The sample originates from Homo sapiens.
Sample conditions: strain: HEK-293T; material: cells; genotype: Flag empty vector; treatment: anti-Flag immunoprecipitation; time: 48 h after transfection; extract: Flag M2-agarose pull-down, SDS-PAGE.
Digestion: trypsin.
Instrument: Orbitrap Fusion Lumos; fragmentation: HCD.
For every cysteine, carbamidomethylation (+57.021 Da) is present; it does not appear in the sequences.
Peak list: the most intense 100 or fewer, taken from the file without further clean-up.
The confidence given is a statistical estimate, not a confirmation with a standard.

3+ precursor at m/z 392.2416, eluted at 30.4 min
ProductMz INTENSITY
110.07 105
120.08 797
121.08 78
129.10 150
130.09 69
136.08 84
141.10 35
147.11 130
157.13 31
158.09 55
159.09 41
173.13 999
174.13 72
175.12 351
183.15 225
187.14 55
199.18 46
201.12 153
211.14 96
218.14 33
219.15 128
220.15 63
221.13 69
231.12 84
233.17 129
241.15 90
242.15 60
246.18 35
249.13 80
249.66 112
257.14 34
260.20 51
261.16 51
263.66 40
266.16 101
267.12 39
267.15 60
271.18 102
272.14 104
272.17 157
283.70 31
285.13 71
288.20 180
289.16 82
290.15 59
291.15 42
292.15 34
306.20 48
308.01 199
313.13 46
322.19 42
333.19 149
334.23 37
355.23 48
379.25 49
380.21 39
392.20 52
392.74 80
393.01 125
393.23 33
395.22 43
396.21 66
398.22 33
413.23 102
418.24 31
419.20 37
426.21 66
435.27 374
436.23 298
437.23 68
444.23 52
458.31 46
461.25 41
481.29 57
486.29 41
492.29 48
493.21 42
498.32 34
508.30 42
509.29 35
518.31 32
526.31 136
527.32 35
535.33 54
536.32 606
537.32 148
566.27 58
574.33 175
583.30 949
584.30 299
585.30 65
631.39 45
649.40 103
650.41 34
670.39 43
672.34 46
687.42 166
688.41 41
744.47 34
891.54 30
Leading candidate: KHFLLTFIR - confident
Modifications: none; Elemental formula: C58H91N15O11; Calculated monoisotopic mass: 1173.7022 Da; Error: +0.6 ppm; Share of listed intensity explained: 35%; Bonds covered: 7 of 8; Protein: Plexin-A1 (PLXNA1, Q9UIW2); Protein's organism: Homo sapiens
What each peak is:
110.07 imm H
120.08 imm F
121.08 imm F isotope
158.09 y1-NH3
175.12 y1
218.14 y3++
249.13 b2-NH3
263.66 b4++
266.16 b2
271.18 y2-NH3
288.20 y2
395.22 b3-H2O
396.21 b3-NH3
398.22 int. HFL
413.23 b3
418.24 y3-NH3
435.27 y3
492.29 b8-NH3++
498.32 a4
508.30 b4-H2O
509.29 b4-NH3
518.31 y4-H2O
526.31 b4
527.32 b4 isotope
536.32 y4
537.32 y4 isotope
631.39 y5-H2O
649.40 y5
650.41 y5 isotope
744.47 y6-H2O
891.54 y7-H2O